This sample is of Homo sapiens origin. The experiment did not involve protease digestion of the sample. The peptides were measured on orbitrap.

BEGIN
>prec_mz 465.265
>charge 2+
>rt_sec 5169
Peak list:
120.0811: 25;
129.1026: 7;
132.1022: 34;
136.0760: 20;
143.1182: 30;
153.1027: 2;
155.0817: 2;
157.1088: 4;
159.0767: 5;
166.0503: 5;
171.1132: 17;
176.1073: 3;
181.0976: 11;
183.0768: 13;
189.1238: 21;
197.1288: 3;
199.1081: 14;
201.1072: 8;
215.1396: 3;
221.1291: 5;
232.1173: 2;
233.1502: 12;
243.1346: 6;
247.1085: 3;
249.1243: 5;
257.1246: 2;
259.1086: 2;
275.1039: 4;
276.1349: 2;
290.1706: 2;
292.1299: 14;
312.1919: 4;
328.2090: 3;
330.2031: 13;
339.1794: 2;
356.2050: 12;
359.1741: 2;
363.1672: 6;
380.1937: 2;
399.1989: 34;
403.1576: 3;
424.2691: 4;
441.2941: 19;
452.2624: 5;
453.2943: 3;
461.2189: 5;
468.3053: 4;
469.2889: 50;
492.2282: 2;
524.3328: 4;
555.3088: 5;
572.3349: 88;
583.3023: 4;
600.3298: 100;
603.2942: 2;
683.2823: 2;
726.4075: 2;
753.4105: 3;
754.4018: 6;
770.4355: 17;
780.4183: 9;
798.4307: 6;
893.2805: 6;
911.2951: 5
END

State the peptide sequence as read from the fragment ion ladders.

Converting the precursor at m/z 465.265 (2+) to neutral mass gives 928.515 Da.

For the y series, read from the C-terminus and start from water plus a proton (19.018):
y1 132.1022: +113.0844 = L/I
y2 233.1502: +101.0480 = T
y3 330.2031: +97.0529 = P
Difference between MH+ and the last y ion: 599.32 = a gap, left open

b series, read from the N-terminus, beginning at a proton (1.007):
b 356.2050: +355.1977 = a gap, left open
b 469.2889: +113.0839 = L/I
b 600.3298: +131.0409 = M
b 798.4307: +198.1009 = a gap, perhaps P + T
The whole peptide (MH+ - H2O) lies 113.08 above the last b ion, matching L/I

Putting the steps together: [355.1977]LMPTL. This is not a full sequence. Leu and Ile weigh the same, so both are written L.

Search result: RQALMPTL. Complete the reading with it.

355.1977 Da is RQA, whose residues add up to 355.197.
Its calculated mass is 928.516 Da, and the precursor gives 928.515.

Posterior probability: 99%
Ions assigned:
  132.1022 y1
  215.1396 y2-H2O
  233.1502 y2
  312.1919 y3-H2O
  328.2090 a3
  330.2031 y3
  339.1794 b3-NH3
  356.2050 b3
  441.2941 a4
  452.2624 b4-NH3
  469.2889 b4
  572.3349 a5
  583.3023 b5-NH3
  600.3298 b5
  770.4355 a7
  780.4183 b7-H2O
  798.4307 b7